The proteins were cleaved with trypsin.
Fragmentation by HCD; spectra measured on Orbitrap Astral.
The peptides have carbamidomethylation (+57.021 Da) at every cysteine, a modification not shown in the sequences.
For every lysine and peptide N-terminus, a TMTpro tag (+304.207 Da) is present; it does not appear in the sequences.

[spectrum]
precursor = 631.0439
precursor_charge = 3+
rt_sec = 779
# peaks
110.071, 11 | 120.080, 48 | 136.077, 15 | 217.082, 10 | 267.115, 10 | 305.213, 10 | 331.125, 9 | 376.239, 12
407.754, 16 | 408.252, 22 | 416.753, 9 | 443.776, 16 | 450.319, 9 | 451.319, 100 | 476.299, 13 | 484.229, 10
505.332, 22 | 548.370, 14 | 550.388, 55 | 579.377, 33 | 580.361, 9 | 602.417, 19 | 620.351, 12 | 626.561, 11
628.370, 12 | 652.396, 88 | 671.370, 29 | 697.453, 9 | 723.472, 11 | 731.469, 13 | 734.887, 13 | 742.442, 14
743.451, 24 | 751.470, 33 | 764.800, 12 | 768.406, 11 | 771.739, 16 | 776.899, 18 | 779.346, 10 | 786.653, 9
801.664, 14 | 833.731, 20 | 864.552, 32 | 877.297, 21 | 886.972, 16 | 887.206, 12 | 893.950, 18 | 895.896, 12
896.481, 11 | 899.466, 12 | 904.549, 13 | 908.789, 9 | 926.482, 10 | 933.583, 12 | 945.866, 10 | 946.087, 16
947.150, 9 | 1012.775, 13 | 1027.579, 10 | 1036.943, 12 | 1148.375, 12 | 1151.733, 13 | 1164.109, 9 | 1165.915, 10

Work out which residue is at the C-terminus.
That is lysine (K).

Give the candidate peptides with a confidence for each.
TVFVLSENFVK - firm

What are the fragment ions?
451.319: y1; 550.388: y2; 697.453: y3; 1027.579: y6; 505.332: b2; 652.396: b3; 751.470: b4; 864.552: b5; 933.583: b6-H2O; 723.472: a4; 331.125: int SEN; 120.080: immonium F; 305.213: whole tag

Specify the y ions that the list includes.
y1, y2, y3 and y6.

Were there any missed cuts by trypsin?
None were missed.

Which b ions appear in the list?
b2, b3, b4 and b5.